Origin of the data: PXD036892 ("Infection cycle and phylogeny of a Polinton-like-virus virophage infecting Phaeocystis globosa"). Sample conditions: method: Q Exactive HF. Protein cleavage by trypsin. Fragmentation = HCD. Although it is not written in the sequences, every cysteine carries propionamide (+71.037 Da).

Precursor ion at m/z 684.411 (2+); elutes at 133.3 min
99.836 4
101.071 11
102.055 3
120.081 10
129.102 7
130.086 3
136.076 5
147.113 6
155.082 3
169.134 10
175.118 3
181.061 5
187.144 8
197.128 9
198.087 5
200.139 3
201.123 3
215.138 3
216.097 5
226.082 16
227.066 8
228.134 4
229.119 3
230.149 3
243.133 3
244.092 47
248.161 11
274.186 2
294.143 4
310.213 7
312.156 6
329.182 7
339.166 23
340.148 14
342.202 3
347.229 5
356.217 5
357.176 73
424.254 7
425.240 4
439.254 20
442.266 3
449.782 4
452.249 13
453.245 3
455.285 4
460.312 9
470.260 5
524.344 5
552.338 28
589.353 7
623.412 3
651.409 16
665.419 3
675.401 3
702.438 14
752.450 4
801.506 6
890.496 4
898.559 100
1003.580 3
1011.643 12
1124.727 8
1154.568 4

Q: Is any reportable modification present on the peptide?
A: No, there is none to report.

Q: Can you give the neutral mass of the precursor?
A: A neutral mass of 1366.807 Da follows from (m/z − 1.00728) × 2.

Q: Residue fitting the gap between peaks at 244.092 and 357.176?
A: Spacing 113.084 -> leucine or isoleucine (L/I), residue mass 113.084.

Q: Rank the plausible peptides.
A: QDLLPVLELVTK (0.99)

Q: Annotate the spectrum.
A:
- a1, 101.07
- imm(E), 102.06
- y1-H2O, 129.10
- y1-NH3, 130.09
- y1, 147.11
- int(PV-CO), 169.13
- int(PV), 197.13
- int(VT), 201.12
- int(LE-CO), 215.14
- a2, 216.10
- b2-H2O, 226.08
- b2-NH3, 227.07
- int(DL), 229.12
- y2-H2O, 230.15
- int(LE), 243.13
- b2, 244.09
- y2, 248.16
- int(LPV), 310.21
- a3, 329.18
- b3-H2O, 339.17
- b3-NH3, 340.15
- int(DLL), 342.20
- y3, 347.23
- int(LEL), 356.22
- b3, 357.18
- int(DLLP), 439.25
- a4, 442.27
- y8++, 449.78
- b4-H2O, 452.25
- int(VLEL), 455.29
- y4, 460.31
- b4, 470.26
- int(PVLEL), 552.34
- y5, 589.35
- int(PVLELV), 651.41
- p-H2O++, 675.40
- y6, 702.44
- y7, 801.51
- b8-H2O, 890.50
- y8, 898.56
- b9-H2O, 1003.58
- y9, 1011.64
- y10, 1124.73

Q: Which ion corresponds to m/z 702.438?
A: The peak at m/z 702.438 comes from y6, that is, the last 6 residues (LELVTK), charge 1+.